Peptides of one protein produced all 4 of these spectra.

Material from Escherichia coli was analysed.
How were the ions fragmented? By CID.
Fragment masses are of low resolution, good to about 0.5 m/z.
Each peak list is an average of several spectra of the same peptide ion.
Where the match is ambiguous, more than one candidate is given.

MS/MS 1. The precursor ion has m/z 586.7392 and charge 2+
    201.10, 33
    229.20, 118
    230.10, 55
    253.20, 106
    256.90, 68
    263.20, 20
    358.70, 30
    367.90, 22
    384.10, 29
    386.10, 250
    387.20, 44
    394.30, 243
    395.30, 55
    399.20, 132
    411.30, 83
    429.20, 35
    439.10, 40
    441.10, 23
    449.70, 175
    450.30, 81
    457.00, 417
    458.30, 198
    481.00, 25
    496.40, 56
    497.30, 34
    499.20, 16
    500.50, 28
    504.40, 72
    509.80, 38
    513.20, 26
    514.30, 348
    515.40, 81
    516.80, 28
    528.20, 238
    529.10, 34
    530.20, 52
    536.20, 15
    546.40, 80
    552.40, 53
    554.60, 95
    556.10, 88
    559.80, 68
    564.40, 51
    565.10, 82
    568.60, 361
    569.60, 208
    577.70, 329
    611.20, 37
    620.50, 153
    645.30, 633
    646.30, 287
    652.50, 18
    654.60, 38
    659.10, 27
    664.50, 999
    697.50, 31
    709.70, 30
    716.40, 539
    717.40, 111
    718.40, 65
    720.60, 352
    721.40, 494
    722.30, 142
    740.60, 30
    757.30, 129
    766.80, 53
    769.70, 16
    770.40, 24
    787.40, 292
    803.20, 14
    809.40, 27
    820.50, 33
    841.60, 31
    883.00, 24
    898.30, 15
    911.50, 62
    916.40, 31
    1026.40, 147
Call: C[+39.9949]LEAAMDHDK
Estimated confidence: firm
Runners-up: none
Annotated peaks: 645.30 [y5], 716.40 [y6], 514.30 [y4], 577.70 [prec-H2O++], 787.40 [y7], 646.30 [y5 isotope], 386.10 [b3], 394.30 [y7++], 528.20 [b5], 449.70 [y8-H2O++], 1026.40 [b9], 399.20 [y3], 229.20 [a2], 717.40 [y6 isotope], 911.50 [b8], 387.20 [b3 isotope], 439.10 [b4-H2O], 429.20 [a4], 529.10 [b5 isotope], 916.40 [y8], 358.70 [y6++], 770.40 [y7-NH3]

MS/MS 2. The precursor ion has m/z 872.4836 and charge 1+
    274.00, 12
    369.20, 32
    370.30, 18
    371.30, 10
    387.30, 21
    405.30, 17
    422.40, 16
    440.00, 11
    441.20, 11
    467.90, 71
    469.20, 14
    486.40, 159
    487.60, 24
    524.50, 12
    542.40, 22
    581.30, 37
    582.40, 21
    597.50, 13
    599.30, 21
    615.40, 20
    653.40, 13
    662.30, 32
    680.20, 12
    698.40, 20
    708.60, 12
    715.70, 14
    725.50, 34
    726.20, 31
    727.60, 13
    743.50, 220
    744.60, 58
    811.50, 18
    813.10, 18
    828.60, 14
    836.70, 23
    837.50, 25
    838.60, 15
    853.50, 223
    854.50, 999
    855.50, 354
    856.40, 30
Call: EQEVLVR
Estimated confidence: firm
Runners-up: none
Annotated peaks: 854.50 [prec-H2O], 743.50 [y6], 486.40 [y4], 744.60 [y6 isotope], 581.30 [b5-H2O], 599.30 [b5]

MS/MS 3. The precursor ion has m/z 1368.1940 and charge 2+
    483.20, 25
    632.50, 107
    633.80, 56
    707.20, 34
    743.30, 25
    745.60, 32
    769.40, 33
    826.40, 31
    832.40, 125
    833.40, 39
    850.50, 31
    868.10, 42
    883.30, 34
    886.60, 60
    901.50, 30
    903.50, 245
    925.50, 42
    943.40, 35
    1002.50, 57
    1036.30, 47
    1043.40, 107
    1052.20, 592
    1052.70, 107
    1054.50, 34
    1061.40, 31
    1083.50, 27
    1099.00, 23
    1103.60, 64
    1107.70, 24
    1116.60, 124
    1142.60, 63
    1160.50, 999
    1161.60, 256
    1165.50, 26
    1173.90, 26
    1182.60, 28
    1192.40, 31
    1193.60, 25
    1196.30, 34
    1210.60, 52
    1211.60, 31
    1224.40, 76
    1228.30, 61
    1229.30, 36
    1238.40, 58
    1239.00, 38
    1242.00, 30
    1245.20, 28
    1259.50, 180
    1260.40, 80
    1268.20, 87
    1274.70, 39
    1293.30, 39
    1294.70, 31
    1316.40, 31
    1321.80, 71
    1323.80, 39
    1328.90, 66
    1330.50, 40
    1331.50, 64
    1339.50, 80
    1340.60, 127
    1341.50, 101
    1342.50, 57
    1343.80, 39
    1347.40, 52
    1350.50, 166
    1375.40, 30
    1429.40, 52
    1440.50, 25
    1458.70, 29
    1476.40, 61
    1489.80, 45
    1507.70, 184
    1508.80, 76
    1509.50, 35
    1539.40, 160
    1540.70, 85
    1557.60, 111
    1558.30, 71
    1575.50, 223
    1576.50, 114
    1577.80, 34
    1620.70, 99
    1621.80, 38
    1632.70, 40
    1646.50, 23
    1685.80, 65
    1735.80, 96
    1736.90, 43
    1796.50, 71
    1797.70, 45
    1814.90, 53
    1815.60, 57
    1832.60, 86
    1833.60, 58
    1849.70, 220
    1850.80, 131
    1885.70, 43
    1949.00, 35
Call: EASTDEPGVNDLFTVGTVASILQMLK
Estimated confidence: firm
Runners-up: none
Annotated peaks: 1160.50 [y11], 1052.20 [y20++], 1161.60 [y11 isotope], 903.50 [y8], 1575.50 [b15], 1849.70 [y17], 1507.70 [y14], 1259.50 [y12], 1850.80 [y17 isotope], 832.40 [y7], 1116.60 [y21++], 1576.50 [b15 isotope], 1557.60 [b15-H2O], 632.50 [y5], 1620.70 [y15], 1735.80 [y16], 1268.20 [y24++], 1832.60 [b18], 1260.40 [y12 isotope], 1508.80 [y14 isotope], 1103.60 [y10], 1142.60 [y11-H2O], 1476.40 [b14], 1228.30 [b12], 1833.60 [b18 isotope], 1815.60 [b18-NH3], 1002.50 [y9], 1489.80 [y14-H2O], 1885.70 [b19-H2O], 1736.90 [y16 isotope], 1632.70 [b16], 833.40 [y7 isotope], 1621.80 [y15 isotope], 1229.30 [b12 isotope], 1949.00 [y18], 1375.40 [b13]

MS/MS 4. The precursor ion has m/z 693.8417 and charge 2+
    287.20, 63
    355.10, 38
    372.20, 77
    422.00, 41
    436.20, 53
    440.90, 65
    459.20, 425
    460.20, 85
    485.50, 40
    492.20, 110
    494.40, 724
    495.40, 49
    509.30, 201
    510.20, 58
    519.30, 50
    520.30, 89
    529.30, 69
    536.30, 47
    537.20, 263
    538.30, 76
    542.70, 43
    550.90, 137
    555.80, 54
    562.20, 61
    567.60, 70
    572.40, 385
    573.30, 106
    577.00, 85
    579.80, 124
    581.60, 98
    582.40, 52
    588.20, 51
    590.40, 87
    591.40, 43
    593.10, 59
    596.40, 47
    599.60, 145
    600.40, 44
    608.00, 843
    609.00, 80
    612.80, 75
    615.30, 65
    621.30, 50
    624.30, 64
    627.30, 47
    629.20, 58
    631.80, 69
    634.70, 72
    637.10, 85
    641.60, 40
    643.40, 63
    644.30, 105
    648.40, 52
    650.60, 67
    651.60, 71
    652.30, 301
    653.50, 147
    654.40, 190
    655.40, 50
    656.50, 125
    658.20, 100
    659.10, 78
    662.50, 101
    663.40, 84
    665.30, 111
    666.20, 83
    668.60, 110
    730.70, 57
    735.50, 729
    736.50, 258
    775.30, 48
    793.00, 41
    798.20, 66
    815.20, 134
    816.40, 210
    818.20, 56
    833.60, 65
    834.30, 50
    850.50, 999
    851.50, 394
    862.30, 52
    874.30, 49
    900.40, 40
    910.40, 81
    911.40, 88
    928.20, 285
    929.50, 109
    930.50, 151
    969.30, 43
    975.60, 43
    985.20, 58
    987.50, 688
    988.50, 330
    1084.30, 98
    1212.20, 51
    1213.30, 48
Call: GDNLHDYLGVQR
Estimated confidence: firm
Runners-up: none
Annotated peaks: 850.50 [y7], 608.00 [y10++], 735.50 [y6], 494.40 [y8++], 987.50 [y8], 459.20 [y4], 851.50 [y7 isotope], 572.40 [y5], 988.50 [y8 isotope], 652.30 [b6], 537.20 [b5], 736.50 [y6 isotope], 509.30 [a5], 550.90 [y9++], 815.20 [b7], 665.30 [y11++], 573.30 [y5 isotope], 520.30 [b5-NH3], 911.40 [b8-NH3], 460.20 [y4 isotope], 910.40 [b8-H2O], 372.20 [a4], 538.30 [b5 isotope], 287.20 [b3], 519.30 [b5-H2O]

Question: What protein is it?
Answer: Lon protease (lon, P0A9M0).

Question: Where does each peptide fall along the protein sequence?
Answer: CLEAAMDHDK (39-48), EASTDEPGVNDLFTVGTVASILQMLK (57-82), EQEVLVR (126-132), GDNLHDYLGVQR (572-583).

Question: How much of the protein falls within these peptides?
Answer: That is 55 of 784 residues, so 7%.